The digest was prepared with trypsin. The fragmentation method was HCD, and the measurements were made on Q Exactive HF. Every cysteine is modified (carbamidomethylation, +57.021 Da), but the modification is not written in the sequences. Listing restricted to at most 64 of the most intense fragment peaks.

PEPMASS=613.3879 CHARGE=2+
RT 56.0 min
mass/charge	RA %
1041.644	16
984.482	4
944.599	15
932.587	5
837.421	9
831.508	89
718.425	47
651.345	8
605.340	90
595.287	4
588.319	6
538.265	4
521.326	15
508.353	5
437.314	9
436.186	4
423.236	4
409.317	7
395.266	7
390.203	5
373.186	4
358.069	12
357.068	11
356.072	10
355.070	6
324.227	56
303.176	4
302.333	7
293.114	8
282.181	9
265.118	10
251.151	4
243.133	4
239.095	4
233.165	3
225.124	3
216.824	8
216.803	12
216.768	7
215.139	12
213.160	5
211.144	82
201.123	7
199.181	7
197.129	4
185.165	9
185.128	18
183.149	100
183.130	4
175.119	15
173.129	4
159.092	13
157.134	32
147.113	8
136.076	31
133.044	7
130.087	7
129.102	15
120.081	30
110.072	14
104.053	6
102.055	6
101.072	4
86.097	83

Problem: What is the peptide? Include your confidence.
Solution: ALPIILPSVFR (confidence 99%)

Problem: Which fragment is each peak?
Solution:
- 175.119: y1
- 605.340: y5
- 303.176: y5^2
- 718.425: y6
- 831.508: y7
- 944.599: y8
- 1041.644: y9
- 521.326: y9^2
- 185.128: b2
- 282.181: b3
- 395.266: b4
- 508.353: b5
- 588.319: y5-NH3
- 157.134: a2
- 183.149: int(LP-CO)
- 211.144: int(LP)
- 324.227: int(LPI)
- 437.314: int(LPII)
- 86.097: immonium L/I
- 120.081: immonium F

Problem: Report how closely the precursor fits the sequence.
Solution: From the calculated m/z, 613.3870, an error of +1.5 ppm follows.

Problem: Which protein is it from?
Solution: Tubulin binding cofactor C family protein (QR46_2004, A0A132NVD0), residues 481 to 491.

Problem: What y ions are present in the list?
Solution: y1, y5, y6, y7, y8 and y9.

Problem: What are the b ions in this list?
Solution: b2, b3, b4 and b5.